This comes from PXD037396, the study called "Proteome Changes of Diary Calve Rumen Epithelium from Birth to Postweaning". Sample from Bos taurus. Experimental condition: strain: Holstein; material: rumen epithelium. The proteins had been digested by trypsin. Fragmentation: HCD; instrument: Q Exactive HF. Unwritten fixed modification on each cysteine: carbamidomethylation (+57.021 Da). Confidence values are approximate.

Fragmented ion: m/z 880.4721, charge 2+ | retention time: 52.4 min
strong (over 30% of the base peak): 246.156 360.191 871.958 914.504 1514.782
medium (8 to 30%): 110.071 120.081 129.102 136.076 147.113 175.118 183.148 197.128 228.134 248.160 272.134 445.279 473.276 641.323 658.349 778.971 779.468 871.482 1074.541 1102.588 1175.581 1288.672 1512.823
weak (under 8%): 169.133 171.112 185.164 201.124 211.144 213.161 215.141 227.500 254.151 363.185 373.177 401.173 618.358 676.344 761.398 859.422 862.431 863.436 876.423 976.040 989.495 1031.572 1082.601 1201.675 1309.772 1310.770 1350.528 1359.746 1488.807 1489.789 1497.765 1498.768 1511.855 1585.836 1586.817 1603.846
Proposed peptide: RDEASGLFLLPLSDAR
Conf.: very strong
PTMs: none; Intensity explained: 48%; From protein: Plectin (PLEC, A0A3Q1MRS3)
Peaks accounted for: 246.156 -> y2, 1514.782 -> b14, 871.958 -> precursor-NH3++, 175.118 -> y1, 1102.588 -> b10, 120.081 -> imm(F), 871.482 -> precursor-H2O++, 183.148 -> internal LP-CO, 658.349 -> y6, 272.134 -> b2, 641.323 -> y6-NH3, 989.495 -> b9, 401.173 -> b3, 211.144 -> internal LP, 1586.817 -> y15-NH3, 1359.746 -> y13, 1585.836 -> b15, 201.124 -> internal LS, 1498.768 -> b14-NH3 isotope, 1603.846 -> y15, 1488.807 -> y14, 876.423 -> b8, 1497.765 -> b14-NH3, 1031.572 -> y9, 171.112 -> internal GL, 1201.675 -> y11, 373.177 -> a3